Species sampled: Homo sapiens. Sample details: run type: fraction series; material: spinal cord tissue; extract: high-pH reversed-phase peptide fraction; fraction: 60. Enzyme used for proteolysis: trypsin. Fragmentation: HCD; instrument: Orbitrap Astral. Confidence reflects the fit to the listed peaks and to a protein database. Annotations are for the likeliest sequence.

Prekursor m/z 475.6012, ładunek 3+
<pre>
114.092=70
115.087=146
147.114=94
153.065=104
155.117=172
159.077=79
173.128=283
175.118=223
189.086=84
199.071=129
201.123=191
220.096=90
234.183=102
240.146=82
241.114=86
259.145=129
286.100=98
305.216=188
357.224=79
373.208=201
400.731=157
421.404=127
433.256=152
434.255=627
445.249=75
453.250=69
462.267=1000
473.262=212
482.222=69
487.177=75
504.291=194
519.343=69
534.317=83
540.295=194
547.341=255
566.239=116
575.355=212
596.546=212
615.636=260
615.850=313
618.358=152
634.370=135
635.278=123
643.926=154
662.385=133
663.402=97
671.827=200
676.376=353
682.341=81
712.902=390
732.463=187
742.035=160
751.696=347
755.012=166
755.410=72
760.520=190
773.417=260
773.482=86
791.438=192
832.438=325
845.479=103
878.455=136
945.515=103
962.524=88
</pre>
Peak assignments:
mz,ion
175.12,y1 +R
462.27,y4 +SVT
575.36,y5 +L
662.39,y6 +S
791.44,y7 +E
878.46,y8 +S
434.26,b1 +(tmtpro)-E
547.34,b2 +I
634.37,b3 +S
357.22,y3-H2O
445.25,y4-NH3
773.42,y7-H2O
832.44,b5-H2O
945.52,b6-H2O
519.34,a2
712.90,p 2+
305.22,tag ion
Interpretation: (tmtpro)-EISESLSVTR - 0.99
Mods: a TMTpro tag on the N-terminus
Elemental formula: C54[13C]7H106N14[15N]2O22
Calculated monoisotopic mass: 1423.7843 Da
Precursor error: -1.8 ppm
Bond coverage: 7 of 9
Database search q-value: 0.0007
Protein: Collagen alpha-1(XXVIII) chain (COL28A1, Q2UY09)
Position in protein: 1018-1027
Organism: Homo sapiens
Observed mass: 1423.782 Da
Residues whose order the peaks leave open: S7-T9